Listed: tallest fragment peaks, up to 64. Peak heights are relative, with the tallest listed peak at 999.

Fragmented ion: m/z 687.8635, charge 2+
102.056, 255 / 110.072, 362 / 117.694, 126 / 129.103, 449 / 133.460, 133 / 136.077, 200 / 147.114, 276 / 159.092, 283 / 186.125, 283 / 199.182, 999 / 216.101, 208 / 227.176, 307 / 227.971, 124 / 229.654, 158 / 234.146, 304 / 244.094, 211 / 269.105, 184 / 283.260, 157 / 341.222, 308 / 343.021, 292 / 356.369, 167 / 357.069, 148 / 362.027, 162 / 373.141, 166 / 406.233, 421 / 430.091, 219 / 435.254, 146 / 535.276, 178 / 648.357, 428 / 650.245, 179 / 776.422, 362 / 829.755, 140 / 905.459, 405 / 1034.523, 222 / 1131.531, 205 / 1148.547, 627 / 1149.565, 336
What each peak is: y1 +K (147.114); y2 +S (234.146); y4 +TA (406.233); y5 +E (535.276); y6 +L (648.357); y7 +Q (776.422); y8 +E (905.459); y9 +E (1034.523); y10 +N (1148.547); b2 +LL (227.176); b3 +N (341.222); y1-H2O (129.103); y10-NH3 (1131.531); a2 (199.182); internal NE-CO (216.101); internal NE (244.094); imm(E) (102.056)
Candidate: LLNEEQLETASK, confident
Mods: none
Theoretical neutral mass: 1373.7038 Da
Share of listed intensity explained: 61%
Bonds covered: 9 of 11
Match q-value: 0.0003
Protein: ATPase expression protein 3 (AEP3, Q12089)
Residues: 370-381
Species: Saccharomyces cerevisiae

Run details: Sample from Saccharomyces cerevisiae. The peptides come from proteins digested with trypsin. Fragment ions were generated by HCD.